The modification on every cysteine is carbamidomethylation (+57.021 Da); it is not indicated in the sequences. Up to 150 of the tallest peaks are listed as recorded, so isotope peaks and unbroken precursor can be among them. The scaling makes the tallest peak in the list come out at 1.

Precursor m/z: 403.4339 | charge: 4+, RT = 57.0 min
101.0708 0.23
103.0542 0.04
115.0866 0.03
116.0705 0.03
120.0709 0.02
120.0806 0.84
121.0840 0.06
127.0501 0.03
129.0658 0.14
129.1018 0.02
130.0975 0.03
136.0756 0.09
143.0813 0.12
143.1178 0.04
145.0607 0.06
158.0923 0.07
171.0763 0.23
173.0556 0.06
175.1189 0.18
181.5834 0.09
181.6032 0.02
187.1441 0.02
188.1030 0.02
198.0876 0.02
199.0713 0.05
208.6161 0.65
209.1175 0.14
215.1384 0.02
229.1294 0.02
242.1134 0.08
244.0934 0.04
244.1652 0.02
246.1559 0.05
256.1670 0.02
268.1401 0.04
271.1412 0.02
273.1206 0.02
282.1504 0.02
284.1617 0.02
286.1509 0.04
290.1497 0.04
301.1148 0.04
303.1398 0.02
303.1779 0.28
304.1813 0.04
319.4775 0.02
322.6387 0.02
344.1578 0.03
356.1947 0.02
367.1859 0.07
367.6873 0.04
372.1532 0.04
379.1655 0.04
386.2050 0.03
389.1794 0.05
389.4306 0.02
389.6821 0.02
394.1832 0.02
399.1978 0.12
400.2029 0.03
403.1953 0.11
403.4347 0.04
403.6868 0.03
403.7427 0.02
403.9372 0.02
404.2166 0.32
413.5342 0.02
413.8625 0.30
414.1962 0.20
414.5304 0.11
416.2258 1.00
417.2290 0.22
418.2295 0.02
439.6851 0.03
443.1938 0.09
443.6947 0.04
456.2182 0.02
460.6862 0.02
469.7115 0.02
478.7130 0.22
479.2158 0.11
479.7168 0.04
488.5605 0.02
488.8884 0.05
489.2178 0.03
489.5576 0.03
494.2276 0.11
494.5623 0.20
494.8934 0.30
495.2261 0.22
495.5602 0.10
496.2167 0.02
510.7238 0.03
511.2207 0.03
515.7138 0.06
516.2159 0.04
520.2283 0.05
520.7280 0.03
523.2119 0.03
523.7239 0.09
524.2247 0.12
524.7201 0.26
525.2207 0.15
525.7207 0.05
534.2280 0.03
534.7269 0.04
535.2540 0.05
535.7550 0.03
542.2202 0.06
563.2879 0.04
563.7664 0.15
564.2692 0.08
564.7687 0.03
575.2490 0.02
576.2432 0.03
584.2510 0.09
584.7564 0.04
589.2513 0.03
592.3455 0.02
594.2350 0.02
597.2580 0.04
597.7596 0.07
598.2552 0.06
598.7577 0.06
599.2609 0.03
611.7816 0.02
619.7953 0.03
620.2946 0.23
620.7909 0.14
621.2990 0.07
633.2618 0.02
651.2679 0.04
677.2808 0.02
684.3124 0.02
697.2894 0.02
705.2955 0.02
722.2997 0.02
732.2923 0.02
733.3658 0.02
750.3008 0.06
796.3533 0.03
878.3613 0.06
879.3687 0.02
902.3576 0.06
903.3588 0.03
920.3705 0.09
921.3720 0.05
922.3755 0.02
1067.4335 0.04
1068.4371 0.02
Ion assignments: {"101.0708": "a(1)", "158.0923": "y(1)-NH3", "175.1189": "y(1)", "244.0934": "b(2)", "286.1509": "y(2)-NH3", "303.1779": "y(2)", "304.1813": "y(2) isotope", "367.1859": "y(6)++", "367.6873": "y(6)++ isotope", "403.4347": "precursor++++", "403.6868": "precursor++++ isotope", "403.9372": "precursor++++ 2nd isotope", "575.2490": "y(10)-H2O++", "584.2510": "y(10)++", "584.7564": "y(10)++ isotope", "684.3124": "y(12)++", "733.3658": "y(6)", "878.3613": "b(8)", "879.3687": "b(8) isotope"}
Proposed sequence: QDLSEAM[Oxidation]SMGELQR [90%]
Modifications: oxidation on M7; Chemical formula: C63H107N19O26S2; Calculated mass: 1609.7076 Da; Error: -0.7 ppm; Explained intensity: 11%; Backbone bonds with an ion: 5 of 13; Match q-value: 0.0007; From protein: ADP-ribosylation factor-like protein 10 (ARL10, Q8N8L6); Measured neutral mass: 1609.706 Da; Residues the ladder does not order: Q1-D2, L3-S4, E5-S8, M9-L12

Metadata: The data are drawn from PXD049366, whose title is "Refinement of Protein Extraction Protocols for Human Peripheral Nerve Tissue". Organism of origin: Homo sapiens. Sample details: material: sural nerve tissue, fresh frozen; extract: 8 M urea, Bioruptor sonication. Digestion of the proteins employed trypsin. The spectra come from Orbitrap Eclipse, and fragmentation was by HCD.